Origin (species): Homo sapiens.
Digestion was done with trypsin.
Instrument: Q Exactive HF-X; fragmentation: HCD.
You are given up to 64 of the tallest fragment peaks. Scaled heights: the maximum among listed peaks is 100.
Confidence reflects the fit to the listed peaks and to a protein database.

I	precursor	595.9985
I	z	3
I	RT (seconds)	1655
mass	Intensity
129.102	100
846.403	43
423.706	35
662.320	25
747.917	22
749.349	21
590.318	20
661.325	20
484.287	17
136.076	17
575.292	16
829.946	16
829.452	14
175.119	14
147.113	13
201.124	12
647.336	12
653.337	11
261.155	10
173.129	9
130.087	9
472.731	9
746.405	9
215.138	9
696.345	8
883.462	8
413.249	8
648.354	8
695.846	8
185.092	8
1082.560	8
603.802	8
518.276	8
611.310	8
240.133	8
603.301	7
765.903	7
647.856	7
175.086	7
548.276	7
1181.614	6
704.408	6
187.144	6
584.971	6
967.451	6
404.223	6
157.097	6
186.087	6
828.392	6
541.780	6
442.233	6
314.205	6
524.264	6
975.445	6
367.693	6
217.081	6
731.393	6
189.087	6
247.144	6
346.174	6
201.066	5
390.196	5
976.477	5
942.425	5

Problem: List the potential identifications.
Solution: KYSLIVAQHVEKEGGK
Match probability: 0.99

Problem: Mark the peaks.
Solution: {"y1-H2O": 129.102, "y1-NH3": 130.087, "immonium Y": 136.076, "y1": 147.113, "y3": 261.155, "int SLI": 314.205, "y4": 390.196, "y8(2+)": 442.233, "y10(2+)": 541.780, "p-NH3(3+)": 590.318, "y6": 647.336, "y12(2+)": 647.856, "y12(2+) iso1": 648.354, "y13(2+)": 704.408, "y7": 746.405, "y14(2+)": 747.917, "y15(2+)": 829.452, "y15(2+) iso1": 829.946, "y8": 883.462, "y10": 1082.560, "y11": 1181.614}

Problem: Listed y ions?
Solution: y1, y3, y4, y6, y7, y8, y10, y11, y12, y13, y14 and y15.

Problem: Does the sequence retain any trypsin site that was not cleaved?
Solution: Yes, 2; the enzyme did not cut after K1 and K12.

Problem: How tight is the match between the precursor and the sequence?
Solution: The m/z should be 596.0001 in theory, so the error is -2.7 ppm.

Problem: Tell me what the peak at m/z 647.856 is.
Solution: m/z 647.856 is labelled y12(2+), which refers to the last 12 residues (IVAQHVEKEGGK), charge 2+.